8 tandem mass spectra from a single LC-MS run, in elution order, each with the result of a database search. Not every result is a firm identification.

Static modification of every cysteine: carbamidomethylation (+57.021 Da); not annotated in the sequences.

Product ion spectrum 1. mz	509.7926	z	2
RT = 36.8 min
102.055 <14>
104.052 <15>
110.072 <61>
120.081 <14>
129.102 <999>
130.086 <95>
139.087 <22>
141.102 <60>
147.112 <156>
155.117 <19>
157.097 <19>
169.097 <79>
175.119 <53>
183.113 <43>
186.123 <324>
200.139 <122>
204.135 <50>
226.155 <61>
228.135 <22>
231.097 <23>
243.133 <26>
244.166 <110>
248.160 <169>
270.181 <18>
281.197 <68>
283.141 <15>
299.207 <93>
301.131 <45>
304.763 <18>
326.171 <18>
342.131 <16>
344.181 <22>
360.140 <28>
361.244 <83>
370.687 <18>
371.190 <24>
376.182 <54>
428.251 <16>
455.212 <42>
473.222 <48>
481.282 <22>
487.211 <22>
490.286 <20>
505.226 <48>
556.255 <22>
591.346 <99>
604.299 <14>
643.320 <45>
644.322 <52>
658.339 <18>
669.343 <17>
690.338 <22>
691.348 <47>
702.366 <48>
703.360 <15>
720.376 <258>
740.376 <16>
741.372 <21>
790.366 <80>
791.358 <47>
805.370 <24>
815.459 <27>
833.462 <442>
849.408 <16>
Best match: GKIETELTK [secure, 99%]
Modified residues: none
Observed mass: 1017.571 Da
Stretches of unproven order: none
Explained peaks: 147.11: y1+; 248.16: y2+; 361.24: y3+; 490.29: y4+; 720.38: y6+; 833.46: y7+; 481.28: y8++; 186.12: b2+; 299.21: b3+; 428.25: b4+; 658.34: b6+; 129.10: y1-H2O+; 130.09: y1-NH3+; 702.37: y6-H2O+; 169.10: b2-NH3+; 281.20: b3-H2O+; 231.10: ET internal; 243.13: IE internal; 326.17: IET-H2O internal; 342.13: ETE-H2O internal; 344.18: IET internal; 360.14: ETE internal; 473.22: IETE internal; 102.06: imm E

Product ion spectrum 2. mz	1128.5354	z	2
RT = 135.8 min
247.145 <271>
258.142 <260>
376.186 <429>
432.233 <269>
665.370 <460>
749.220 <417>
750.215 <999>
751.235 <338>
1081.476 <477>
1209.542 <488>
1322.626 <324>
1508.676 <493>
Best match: VFEVCLADLQGDEDQAYRK [probable, 90%]
Modified residues: only the fixed ones
Observed mass: 2255.056 Da
Stretches of unproven order: V1-F2, V4-L6, A7-D8, G11-D14, Q15-K19
Explained peaks: 665.37: y5+; 1081.48: y9+; 1209.54: y10+; 1322.63: y11+; 1508.68: y13+; 247.15: b2+; 376.19: b3+

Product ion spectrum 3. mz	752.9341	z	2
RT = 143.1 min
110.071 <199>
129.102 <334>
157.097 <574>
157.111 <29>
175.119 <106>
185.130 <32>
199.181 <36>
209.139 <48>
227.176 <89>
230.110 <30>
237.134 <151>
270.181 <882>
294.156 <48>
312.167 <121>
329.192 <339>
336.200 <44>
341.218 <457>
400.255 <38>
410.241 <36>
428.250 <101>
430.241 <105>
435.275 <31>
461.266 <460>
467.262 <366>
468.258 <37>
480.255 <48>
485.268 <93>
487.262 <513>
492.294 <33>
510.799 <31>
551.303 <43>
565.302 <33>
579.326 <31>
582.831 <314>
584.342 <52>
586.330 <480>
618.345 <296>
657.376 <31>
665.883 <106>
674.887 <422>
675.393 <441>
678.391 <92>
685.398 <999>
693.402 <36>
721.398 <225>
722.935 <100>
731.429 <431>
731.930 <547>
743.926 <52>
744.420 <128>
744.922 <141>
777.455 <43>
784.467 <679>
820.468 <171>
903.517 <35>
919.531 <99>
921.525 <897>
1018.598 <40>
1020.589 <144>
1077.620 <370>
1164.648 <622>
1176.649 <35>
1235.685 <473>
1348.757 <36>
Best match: VLQSGVHVVVGTPGR [secure, 99%]
Modified residues: none
Observed mass: 1503.854 Da
Stretches of unproven order: V1-Q3, P13-G14
Explained peaks: 175.12: y1+; 329.19: y3+; 430.24: y4+; 487.26: y5+; 586.33: y6+; 685.40: y7+; 784.47: y8+; 921.53: y9+; 461.27: y9++; 1020.59: y10+; 510.80: y10++; 1077.62: y11+; 1164.65: y12+; 582.83: y12++; 341.22: b3+; 428.25: b4+; 485.27: b5+; 584.34: b6+; 721.40: b7+; 820.47: b8+; 919.53: b9+; 1018.60: b10+; 665.88: b14++; 312.17: y3-NH3+; 903.52: y9-H2O+; 410.24: b4-H2O+; 467.26: b5-H2O+; 400.26: a4+; 693.40: a7+; 743.93: parent-H2O++; 744.42: parent-NH3++; 129.10: GV-CO internal; 157.10: GV internal; 209.14: VH-CO internal; 237.13: VH internal; 294.16: GVH internal; 336.20: VHV internal; 110.07: imm H; 744.92: parent-NH3++ M+1

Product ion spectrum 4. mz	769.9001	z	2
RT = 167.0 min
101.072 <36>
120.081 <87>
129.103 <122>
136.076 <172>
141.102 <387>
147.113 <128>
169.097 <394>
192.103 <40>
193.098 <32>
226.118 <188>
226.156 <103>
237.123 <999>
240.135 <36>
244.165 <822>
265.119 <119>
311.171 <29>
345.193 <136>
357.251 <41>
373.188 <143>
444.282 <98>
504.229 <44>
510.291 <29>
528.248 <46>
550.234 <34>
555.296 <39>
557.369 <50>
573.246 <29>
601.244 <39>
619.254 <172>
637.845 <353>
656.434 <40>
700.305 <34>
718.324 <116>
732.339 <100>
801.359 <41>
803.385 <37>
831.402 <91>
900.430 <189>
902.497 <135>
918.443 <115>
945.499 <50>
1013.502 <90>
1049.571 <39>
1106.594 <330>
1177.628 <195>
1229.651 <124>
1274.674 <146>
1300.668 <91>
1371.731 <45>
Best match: TYPAGFMDVISIPK [secure, 99%]
Modified residues: none
Observed mass: 1537.786 Da
Stretches of unproven order: T1-Y2, M7-D8
Explained peaks: 147.11: y1+; 244.17: y2+; 357.25: y3+; 444.28: y4+; 557.37: y5+; 656.43: y6+; 902.50: y8+; 1049.57: y9+; 1106.59: y10+; 1177.63: y11+; 1274.67: y12+; 637.85: y12++; 265.12: b2+; 129.10: y1-H2O+; 226.16: y2-H2O+; 237.12: a2+; 141.10: PA-CO internal; 169.10: PA internal; 226.12: PAG internal; 373.19: PAGF internal; 504.23: PAGFM internal; 619.25: PAGFMD internal; 120.08: imm F; 136.08: imm Y

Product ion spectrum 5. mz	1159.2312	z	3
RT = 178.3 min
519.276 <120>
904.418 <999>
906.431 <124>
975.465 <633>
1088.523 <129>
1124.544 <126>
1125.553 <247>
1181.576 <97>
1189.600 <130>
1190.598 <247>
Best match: HTGAGILSMANAGPNTNGSQFFITLAPCQSLDGK [uncertain, 60%]
Observed mass: 3474.672 Da
Explained peaks: 519.28: y5+; 904.42: y8+; 975.47: y9+; 1088.52: y10+; 1189.60: y11+; 1124.54: b12+; 1181.58: b13+

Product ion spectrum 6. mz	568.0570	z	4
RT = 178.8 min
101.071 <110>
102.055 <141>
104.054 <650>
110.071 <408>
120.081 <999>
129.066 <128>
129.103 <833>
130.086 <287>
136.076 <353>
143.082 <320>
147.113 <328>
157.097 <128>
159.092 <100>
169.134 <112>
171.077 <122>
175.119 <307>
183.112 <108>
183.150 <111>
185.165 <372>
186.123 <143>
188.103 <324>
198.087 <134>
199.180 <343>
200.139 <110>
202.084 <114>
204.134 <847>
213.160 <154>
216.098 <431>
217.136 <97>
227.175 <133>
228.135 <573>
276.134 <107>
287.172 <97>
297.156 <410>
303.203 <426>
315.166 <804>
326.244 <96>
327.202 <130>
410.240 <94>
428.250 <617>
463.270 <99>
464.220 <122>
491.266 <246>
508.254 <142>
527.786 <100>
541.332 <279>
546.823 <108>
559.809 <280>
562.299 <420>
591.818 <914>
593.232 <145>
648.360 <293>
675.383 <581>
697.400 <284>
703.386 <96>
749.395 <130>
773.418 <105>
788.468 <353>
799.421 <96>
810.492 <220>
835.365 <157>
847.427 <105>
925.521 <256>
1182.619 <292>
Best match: NTVIIMTSNLGAEHLLAGMVGK [secure, 99%]
Modified residues: none
Observed mass: 2268.199 Da
Stretches of unproven order: N1-T2, S8-N9, G11-A12, G18-M19
Explained peaks: 147.11: y1+; 204.13: y2+; 303.20: y3+; 491.27: y5+; 562.30: y6+; 675.38: y7+; 788.47: y8+; 925.52: y9+; 463.27: y9++; 527.79: y10++; 1182.62: y12+; 591.82: y12++; 648.36: y13++; 799.42: y16++; 216.10: b2+; 315.17: b3+; 428.25: b4+; 541.33: b5+; 773.42: b7+; 129.10: y1-H2O+; 130.09: y1-NH3+; 186.12: y2-H2O+; 198.09: b2-H2O+; 297.16: b3-H2O+; 410.24: b4-H2O+; 188.10: a2+; 287.17: a3+; 101.07: GA-CO internal; 129.07: GA internal; 157.10: VG internal; 185.17: VI-CO internal; 199.18: II-CO internal; 200.14: NL-CO internal; 202.08: SN internal; 213.16: VI internal; 227.18: II internal; 228.14: NL internal; 326.24: VII internal; 102.06: imm E; 104.05: imm M; 110.07: imm H

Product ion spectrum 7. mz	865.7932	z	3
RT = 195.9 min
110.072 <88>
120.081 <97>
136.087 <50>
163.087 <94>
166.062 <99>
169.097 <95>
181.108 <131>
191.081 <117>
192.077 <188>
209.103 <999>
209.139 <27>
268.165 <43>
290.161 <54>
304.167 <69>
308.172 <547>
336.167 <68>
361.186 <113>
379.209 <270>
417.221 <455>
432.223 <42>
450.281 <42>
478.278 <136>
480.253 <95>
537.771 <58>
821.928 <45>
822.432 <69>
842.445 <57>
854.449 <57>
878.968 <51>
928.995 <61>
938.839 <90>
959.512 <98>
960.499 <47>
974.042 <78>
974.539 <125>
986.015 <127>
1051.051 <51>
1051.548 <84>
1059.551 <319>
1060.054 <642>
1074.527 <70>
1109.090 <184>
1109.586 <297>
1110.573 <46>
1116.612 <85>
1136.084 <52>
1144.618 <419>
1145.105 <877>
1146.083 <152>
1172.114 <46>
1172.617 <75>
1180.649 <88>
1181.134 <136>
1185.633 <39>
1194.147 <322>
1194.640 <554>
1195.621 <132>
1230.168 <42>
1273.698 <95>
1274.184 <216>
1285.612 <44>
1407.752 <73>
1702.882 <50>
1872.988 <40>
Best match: AHVAVFNTLLQVLDDGRLTDGQGR [probable, 90%]
Modified residues: none
Observed mass: 2594.358 Da
Stretches of unproven order: A1-H2, T8-L9, L10-D14, G16-D20, G21-R24
Explained peaks: 417.22: y4+; 959.51: y9+; 480.25: y9++; 1074.53: y10+; 537.77: y10++; 821.93: y15++; 929.00: y17++; 986.02: y18++; 1059.55: y19++; 1109.09: y20++; 1144.62: y21++; 1194.15: y22++; 209.10: b2+; 308.17: b3+; 379.21: b4+; 478.28: b5+; 1285.61: y12-NH3+; 1051.05: y19-NH3++; 1136.08: y21-NH3++; 1185.63: y22-NH3++; 290.16: b3-H2O+; 304.17: b6-H2O++; 822.43: b8-H2O+; 1109.59: b21-H2O++; 181.11: a2+; 450.28: a5+; 361.19: VFN internal; 432.22: AVFN internal; 110.07: imm H; 120.08: imm F; 1051.55: y19-NH3++ M+1; 1060.05: y19++ M+1; 1194.64: y22++ M+1

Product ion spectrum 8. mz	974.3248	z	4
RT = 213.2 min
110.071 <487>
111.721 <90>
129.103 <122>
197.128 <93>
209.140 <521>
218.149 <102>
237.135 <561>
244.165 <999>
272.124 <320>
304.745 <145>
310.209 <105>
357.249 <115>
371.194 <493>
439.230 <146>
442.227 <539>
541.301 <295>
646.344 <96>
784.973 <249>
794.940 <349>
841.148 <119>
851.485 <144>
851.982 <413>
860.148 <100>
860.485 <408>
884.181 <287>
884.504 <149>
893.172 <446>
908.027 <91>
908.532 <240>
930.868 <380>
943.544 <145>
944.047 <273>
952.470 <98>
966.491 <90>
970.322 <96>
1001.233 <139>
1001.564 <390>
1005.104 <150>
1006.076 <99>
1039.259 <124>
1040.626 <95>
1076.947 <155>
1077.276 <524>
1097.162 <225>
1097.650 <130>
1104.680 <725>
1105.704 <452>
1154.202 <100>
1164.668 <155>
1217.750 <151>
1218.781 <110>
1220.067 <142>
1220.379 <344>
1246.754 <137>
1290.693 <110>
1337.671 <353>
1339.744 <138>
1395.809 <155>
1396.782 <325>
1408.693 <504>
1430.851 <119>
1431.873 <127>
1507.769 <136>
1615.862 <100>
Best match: HVLLAIRNDEELGKLLAGVTIAHGGVLPNINPVLLPK [probable, 90%]
Modified residues: none
Observed mass: 3893.270 Da
Stretches of unproven order: H1-V2, L3-E11, L12-K14, G18-H23, P28-N29, I30-N31, P32-L34, P36-K37
Explained peaks: 244.17: y2+; 357.25: y3+; 1104.68: y10+; 1217.75: y11+; 1430.85: y14+; 1005.10: y20++; 1040.63: y21++; 1097.16: y22++; 1220.07: y35+++; 237.14: b2+; 1290.69: b11+; 794.94: b14++; 851.49: b15++; 908.03: b16++; 943.54: b17++; 841.15: b24+++; 860.15: b25+++; 893.17: b26+++; 1395.81: b27++; 930.87: b27+++; 1001.23: b29+++; 1076.95: b31+++; 129.10: y1-H2O+; 209.14: a2+; 197.13: PV internal; 439.23: PNIN internal; 110.07: imm H; 944.05: b17++ M+1; 1001.56: b29+++ M+1; 1077.28: b31+++ M+1

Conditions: Digest: trypsin. The mass spectrometer was Q Exactive.